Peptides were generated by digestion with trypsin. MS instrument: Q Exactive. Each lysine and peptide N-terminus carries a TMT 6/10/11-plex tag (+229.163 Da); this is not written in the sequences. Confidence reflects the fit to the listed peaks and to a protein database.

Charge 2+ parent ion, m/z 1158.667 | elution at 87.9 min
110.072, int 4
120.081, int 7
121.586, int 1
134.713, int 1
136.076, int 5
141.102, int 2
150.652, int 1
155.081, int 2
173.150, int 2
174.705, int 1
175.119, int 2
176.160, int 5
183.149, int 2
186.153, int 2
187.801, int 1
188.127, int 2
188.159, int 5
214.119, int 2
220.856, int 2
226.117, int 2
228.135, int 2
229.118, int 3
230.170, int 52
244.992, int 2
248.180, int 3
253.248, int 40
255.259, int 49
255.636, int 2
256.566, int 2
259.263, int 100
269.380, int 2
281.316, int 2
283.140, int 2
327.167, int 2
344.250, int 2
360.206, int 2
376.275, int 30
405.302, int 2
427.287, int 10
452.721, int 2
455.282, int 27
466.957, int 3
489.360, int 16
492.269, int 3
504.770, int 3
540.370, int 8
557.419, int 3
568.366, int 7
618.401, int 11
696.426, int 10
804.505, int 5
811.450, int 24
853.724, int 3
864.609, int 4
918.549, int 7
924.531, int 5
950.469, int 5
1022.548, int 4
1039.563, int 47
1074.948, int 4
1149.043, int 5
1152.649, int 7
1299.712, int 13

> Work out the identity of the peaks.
{"y1 +K": 376.275, "y2 +I": 489.360, "y3 +E": 618.401, "y5 +SV": 804.505, "y6 +N": 918.549, "b2 +PQ": 455.282, "b3 +L": 568.366, "b4 +Q": 696.426, "b5 +D": 811.450, "b6 +L": 924.531, "b7 +D": 1039.563, "b8 +I": 1152.649, "b9 +F": 1299.712, "b7-NH3": 1022.548, "a2": 427.287, "a3": 540.370, "int. VN": 214.119, "int. DL": 229.118, "imm(F)": 120.081, "cleaved tag": 230.170}

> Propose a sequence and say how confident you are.
PQLQDLDIFVNSVEIK
Estimated probability: 0.99

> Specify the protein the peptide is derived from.
Vicilin (P13918, Pisum sativum), residues 279 to 294; number of other genes with the same peptide: 4.

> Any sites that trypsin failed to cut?
There are none.

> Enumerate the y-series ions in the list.
y1, y2, y3, y5 and y6.

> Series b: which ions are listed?
b2, b3, b4, b5, b6, b7, b8 and b9.